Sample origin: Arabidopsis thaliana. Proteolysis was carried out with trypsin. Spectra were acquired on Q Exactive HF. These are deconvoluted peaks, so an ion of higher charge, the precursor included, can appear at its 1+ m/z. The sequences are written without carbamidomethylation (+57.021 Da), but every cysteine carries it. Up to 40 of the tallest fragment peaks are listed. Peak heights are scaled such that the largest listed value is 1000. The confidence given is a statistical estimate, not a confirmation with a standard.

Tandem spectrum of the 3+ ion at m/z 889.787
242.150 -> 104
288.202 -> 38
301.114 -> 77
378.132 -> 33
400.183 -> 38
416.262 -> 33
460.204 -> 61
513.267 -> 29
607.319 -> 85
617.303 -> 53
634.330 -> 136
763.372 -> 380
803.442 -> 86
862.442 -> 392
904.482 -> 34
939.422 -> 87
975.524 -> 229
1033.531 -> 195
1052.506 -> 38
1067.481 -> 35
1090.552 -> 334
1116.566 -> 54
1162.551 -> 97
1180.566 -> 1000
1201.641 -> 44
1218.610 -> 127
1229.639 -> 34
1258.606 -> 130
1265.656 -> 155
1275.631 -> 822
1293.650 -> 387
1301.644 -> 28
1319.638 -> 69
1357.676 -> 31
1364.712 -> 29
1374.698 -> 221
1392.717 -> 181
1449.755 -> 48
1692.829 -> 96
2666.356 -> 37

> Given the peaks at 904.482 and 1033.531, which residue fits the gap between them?
The step is 129.049; glutamate (E) has residue mass 129.043 and matches it.

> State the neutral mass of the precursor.
Using (m/z − 1.00728) × 3, the mass is 2666.339 Da.

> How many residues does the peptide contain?
It has 22 residues.

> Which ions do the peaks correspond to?
288.20 y2, 416.26 y3, 634.33 y4, 763.37 y5, 862.44 y6, 975.52 y7, 1090.55 y8, 1218.61 y9, 1275.63 y10, 1374.70 y11, 242.15 b2, 607.32 b5, 803.44 b7, 904.48 b8, 1033.53 b9, 1180.57 b10, 1293.65 b11, 1392.72 b12, 1692.83 b15, 617.30 y4-NH3, 1258.61 y10-NH3, 1357.68 y11-NH3, 1116.57 b10-CH4SO, 1162.55 b10-H2O, 1265.66 a11, 301.11 int(GQD), 378.13 int(TEM(+15.99)), 400.18 int(VGQD)

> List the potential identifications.
LQVEHPVTEM(+15.99)IVGQDLVEW(+31.99)QIR
How sure: fairly high
Alternatives: -

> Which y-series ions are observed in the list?
y2, y3, y4, y5, y6, y7, y8, y9, y10 and y11.